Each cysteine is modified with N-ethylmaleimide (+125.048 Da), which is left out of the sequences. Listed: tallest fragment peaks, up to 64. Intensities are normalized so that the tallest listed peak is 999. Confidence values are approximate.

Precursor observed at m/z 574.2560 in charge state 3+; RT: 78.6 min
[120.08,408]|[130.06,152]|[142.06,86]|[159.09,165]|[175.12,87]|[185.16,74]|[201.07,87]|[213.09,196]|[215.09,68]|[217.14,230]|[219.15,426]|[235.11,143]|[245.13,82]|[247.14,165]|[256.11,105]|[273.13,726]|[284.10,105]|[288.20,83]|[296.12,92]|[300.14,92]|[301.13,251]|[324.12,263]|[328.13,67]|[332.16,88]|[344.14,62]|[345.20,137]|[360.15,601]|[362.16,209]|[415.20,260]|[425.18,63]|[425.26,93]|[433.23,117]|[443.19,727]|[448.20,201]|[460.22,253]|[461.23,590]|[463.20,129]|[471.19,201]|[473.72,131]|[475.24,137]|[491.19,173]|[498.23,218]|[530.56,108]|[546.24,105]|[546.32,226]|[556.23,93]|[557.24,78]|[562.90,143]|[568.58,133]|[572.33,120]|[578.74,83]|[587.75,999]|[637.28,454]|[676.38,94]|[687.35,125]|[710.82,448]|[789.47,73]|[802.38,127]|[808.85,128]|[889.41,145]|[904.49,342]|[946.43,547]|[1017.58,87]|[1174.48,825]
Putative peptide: NWFVCGSDDFHLR
Reliability: almost certain
Modified residues: only the fixed ones
Formula: C78H105N21O22S
Calculated monoisotopic mass: 1719.7464 Da
Precursor mass error: -0.1 ppm
Matched intensity: 50%
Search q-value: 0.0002
Precursor neutral mass: 1719.746 Da
Annotated peaks: 175.12: y1 | 288.20: y2 | 425.26: y3 | 572.33: y4 | 687.35: y5 | 802.38: y6 | 889.41: y7 | 946.43: y8 | 473.72: y8^2 | 1174.48: y9 | 587.75: y9^2 | 637.28: y10^2 | 710.82: y11^2 | 301.13: b2 | 448.20: b3 | 578.74: y9-H2O^2 | 284.10: b2-NH3 | 273.13: a2 | 568.58: parent-NH3^3 | 219.15: internal-FV-CO | 247.14: internal-FV | 300.14: internal-VC-CO | 328.13: internal-VC | 120.08: imm F | 159.09: imm W

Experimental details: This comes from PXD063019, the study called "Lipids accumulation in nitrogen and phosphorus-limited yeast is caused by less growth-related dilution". The study covers Yarrowia lipolytica and Rhodotorula toruloides. Recorded for this sample: strain: IFO0880; material: cells; method: label-free data-dependent acquisition, Orbitrap Fusion Lumos. Enzyme used for proteolysis: trypsin. The fragments were produced by HCD.